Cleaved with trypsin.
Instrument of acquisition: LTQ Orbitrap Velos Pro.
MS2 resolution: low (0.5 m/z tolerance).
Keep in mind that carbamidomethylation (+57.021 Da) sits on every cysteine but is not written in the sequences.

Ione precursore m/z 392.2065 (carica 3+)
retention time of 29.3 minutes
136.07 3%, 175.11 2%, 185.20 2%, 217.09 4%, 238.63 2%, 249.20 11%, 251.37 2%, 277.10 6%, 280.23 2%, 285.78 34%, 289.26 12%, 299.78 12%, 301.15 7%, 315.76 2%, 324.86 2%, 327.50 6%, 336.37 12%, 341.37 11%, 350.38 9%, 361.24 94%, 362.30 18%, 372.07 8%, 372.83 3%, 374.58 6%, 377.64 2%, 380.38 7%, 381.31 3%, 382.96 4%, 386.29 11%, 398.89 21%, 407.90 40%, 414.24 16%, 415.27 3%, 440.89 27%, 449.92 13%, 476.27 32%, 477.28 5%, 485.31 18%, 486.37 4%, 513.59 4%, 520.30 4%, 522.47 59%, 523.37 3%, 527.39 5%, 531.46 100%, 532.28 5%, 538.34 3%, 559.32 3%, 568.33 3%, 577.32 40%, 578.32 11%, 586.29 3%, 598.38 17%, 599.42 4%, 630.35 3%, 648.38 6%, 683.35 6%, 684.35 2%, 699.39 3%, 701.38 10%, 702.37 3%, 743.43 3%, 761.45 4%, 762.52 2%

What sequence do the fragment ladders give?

The neutral mass of the precursor (m/z 392.2065, 3+) is 1173.598 Da.

The y ions, taken from the C-terminus, build up from water plus a proton (19.018):
y1 175.11: +156.09 = R
y2 361.24: +186.13 = W
y3 476.27: +115.03 = D
y4 577.32: +101.05 = T
y5 648.38: +71.06 = A
y6 761.45: +113.07 = L/I
Last y -> MH+ (whole peptide): 413.15 = a gap of unknown composition

For the b series, read from the N-terminus and start from a proton (1.007):
b2 277.10: +276.09 = maybe E + F, or E + M(+15.99), or L/I + Y; order not shown
b3 414.24: +137.14 = H
b4 527.39: +113.15 = L/I
b5 598.38: +70.99 = A
b6 699.39: +101.01 = T
Subtracting water and the last b ion from MH+: 457.20 = a gap of unknown composition

Reading, N- to C-terminus: [gap 276.09]HLATDWR (unresolved stretches are given as masses). L = Leu or Ile.

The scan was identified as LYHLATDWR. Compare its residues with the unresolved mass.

LY weighs 276.147, for the gap of 276.09.
The peptide's calculated mass is 1173.593 Da.

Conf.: 99%
Annotation: {"136.07": "imm. Y", "175.11": "y1", "249.20": "a2", "277.10": "b2", "289.26": "y4^2+", "299.78": "b5^2+", "341.37": "b6-H2O^2+", "350.38": "b6^2+", "361.24": "y2", "362.30": "y2 isotope", "398.89": "b7-H2O^2+", "407.90": "b7^2+", "414.24": "b3", "415.27": "b3 isotope", "440.89": "y7-H2O^2+", "449.92": "y7^2+", "476.27": "y3", "477.28": "y3 isotope", "522.47": "y8-H2O^2+", "527.39": "b4", "531.46": "y8^2+", "559.32": "y4-H2O", "577.32": "y4", "578.32": "y4 isotope", "598.38": "b5", "599.42": "b5 isotope", "630.35": "y5-H2O", "648.38": "y5", "699.39": "b6", "743.43": "y6-H2O", "761.45": "y6", "762.52": "y6 isotope"}